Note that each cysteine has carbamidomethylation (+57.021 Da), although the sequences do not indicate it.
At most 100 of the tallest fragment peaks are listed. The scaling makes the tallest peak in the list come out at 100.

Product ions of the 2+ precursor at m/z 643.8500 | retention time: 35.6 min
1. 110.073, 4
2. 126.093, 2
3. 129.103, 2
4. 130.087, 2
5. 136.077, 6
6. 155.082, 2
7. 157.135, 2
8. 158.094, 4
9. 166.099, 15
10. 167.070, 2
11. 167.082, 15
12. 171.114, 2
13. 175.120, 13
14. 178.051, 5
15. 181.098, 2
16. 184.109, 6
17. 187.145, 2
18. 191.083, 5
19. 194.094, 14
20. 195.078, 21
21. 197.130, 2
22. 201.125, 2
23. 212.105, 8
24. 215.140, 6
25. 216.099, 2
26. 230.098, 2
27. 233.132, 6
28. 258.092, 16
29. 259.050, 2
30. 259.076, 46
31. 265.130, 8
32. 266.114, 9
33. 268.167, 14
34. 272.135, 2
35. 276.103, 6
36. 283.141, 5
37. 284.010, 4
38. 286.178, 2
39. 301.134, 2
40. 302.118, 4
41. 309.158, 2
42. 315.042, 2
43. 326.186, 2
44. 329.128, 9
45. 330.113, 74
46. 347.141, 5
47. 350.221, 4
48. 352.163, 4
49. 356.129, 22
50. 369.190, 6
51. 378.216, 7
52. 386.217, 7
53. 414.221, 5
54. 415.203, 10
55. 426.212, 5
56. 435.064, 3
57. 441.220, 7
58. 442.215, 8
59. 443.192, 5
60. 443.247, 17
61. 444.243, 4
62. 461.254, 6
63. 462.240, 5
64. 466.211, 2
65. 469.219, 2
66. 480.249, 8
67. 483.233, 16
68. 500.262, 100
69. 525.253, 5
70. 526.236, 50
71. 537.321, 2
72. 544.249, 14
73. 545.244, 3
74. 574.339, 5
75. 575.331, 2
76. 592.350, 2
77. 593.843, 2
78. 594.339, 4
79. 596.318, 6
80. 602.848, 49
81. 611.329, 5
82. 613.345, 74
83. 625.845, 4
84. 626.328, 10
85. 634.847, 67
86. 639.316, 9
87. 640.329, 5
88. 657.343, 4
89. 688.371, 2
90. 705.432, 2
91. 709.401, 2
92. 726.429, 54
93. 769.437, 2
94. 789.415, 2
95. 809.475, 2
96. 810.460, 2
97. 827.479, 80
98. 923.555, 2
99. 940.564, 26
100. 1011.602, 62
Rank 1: QM[+15.9949]ALTLLGGPNR (99%)
Mass error: +3.3 ppm; Matched intensity: 64%; Bonds covered: 8 of 11; Taxon: Homo sapiens; Measured neutral mass: 1285.685 Da; Residues whose order the peaks leave open: Q1-M2, P10-N11
Fragment ions: 155.082 [internal-GP] | 158.094 [y1-17] | 171.114 [internal-LG] | 175.120 [y1] | 187.145 [internal-LT-28] | 197.130 [internal-LT-18] | 212.105 [b2-64] | 215.140 [internal-LT] | 258.092 [b2-18] | 259.076 [b2-17] | 268.167 [internal-ALT-18] | 272.135 [y2-17] | 276.103 [b2] | 283.141 [b3-64] | 286.178 [internal-ALT] | 329.128 [b3-18] | 330.113 [b3-17] | 347.141 [b3] | 369.190 [y3-17] | 386.217 [y3] | 426.212 [y4-17] | 442.215 [b4-18] | 483.233 [y5-17] | 500.262 [y5] | 544.249 [b5-17] | 596.318 [y6-17] | 613.345 [y6] | 634.847 [parent-18(2+)] | 709.401 [y7-17] | 726.429 [y7] | 769.437 [b7-18] | 809.475 [y8-18] | 810.460 [y8-17] | 827.479 [y8] | 940.564 [y9] | 1011.602 [y10]

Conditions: The sample comes from Homo sapiens. Precursors were fragmented using HCD.